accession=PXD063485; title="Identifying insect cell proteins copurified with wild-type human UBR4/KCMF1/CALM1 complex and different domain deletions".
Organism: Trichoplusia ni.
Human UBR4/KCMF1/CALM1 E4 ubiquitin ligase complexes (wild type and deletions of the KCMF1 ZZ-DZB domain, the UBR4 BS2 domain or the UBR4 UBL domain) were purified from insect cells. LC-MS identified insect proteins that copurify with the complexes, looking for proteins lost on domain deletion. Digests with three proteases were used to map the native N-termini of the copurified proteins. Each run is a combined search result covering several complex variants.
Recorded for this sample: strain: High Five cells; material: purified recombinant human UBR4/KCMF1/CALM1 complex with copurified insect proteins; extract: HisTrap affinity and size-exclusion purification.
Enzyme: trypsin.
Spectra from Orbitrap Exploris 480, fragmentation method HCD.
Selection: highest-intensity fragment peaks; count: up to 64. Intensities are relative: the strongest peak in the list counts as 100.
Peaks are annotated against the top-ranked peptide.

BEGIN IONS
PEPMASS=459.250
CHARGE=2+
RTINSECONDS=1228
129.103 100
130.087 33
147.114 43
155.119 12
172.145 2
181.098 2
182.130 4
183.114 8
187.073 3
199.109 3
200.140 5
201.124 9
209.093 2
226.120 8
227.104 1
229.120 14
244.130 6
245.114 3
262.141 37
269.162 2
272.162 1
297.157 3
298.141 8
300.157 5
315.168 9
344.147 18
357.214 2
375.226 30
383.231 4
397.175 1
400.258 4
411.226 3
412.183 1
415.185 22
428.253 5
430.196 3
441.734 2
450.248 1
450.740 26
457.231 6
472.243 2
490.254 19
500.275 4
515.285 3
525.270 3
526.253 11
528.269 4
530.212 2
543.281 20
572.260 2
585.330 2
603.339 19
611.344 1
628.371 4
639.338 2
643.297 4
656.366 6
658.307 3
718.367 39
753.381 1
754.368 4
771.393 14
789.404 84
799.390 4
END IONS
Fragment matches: 147.114 -> y1 +K | 262.141 -> y2 +D | 375.226 -> y3 +L | 490.254 -> y4 +D | 603.339 -> y5 +I | 718.367 -> y6 +D | 789.404 -> y7 +A | 200.140 -> b2 +KA | 315.168 -> b3 +D | 428.253 -> b4 +I | 543.281 -> b5 +D | 656.366 -> b6 +L | 771.393 -> b7 +D | 129.103 -> y1-H2O | 130.087 -> y1-NH3 | 244.130 -> y2-H2O | 245.114 -> y2-NH3 | 357.214 -> y3-H2O | 472.243 -> y4-H2O | 585.330 -> y5-H2O | 182.130 -> b2-H2O | 183.114 -> b2-NH3 | 297.157 -> b3-H2O | 298.141 -> b3-NH3 | 411.226 -> b4-NH3 | 525.270 -> b5-H2O | 526.253 -> b5-NH3 | 639.338 -> b6-NH3 | 753.381 -> b7-H2O | 754.368 -> b7-NH3 | 172.145 -> a2 | 400.258 -> a4 | 515.285 -> a5 | 628.371 -> a6 | 450.248 -> p-H2O^2+ | 450.740 -> p-NH3^2+ | 187.073 -> int(AD) | 201.124 -> int(DI-CO) | 229.120 -> int(DI) | 300.157 -> int(ADI) | 344.147 -> int(DID) | 415.185 -> int(ADID) | 457.231 -> int(DIDL)
What it could be:
1. KADIDLDK, probability 99%
PTMs: none
Formula: C39H68N10O15
Monoisotopic mass: 916.4866 Da
Bonds covered: 7 of 7
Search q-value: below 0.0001
From protein: Small ribosomal subunit protein uS13 (LOC113493481, A0A2H4WW82)
Species: Trichoplusia ni